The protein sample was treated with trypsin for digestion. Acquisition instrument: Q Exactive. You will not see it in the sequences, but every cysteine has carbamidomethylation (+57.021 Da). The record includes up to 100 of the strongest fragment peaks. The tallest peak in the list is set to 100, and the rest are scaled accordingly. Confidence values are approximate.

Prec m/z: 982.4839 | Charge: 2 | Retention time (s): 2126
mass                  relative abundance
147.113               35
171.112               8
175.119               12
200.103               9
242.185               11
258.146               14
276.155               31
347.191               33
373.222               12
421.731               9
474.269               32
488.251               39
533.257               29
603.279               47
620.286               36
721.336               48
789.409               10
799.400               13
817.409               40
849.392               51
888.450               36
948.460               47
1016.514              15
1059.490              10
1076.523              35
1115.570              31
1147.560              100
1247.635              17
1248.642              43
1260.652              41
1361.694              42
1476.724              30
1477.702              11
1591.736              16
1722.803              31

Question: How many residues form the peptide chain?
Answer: Residue count: 18.

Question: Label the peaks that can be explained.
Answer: 147.11 -> y1 | 276.16 -> y2 | 347.19 -> y3 | 533.26 -> y5 | 620.29 -> y6 | 721.34 -> y7 | 849.39 -> y8 | 948.46 -> y9 | 1076.52 -> y10 | 1147.56 -> y11 | 1260.65 -> y12 | 1361.69 -> y13 | 1476.72 -> y14 | 1591.74 -> y15 | 1722.80 -> y16 | 242.19 -> b2 | 373.22 -> b3 | 488.25 -> b4 | 603.28 -> b5 | 817.41 -> b7 | 888.45 -> b8 | 1016.51 -> b9 | 1115.57 -> b10 | 258.15 -> y2-H2O | 1059.49 -> y10-NH3 | 799.40 -> b7-H2O | 200.10 -> internal AQ

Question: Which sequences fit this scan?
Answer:
1) KLMDDTIAQVQTSGEAEK (99%)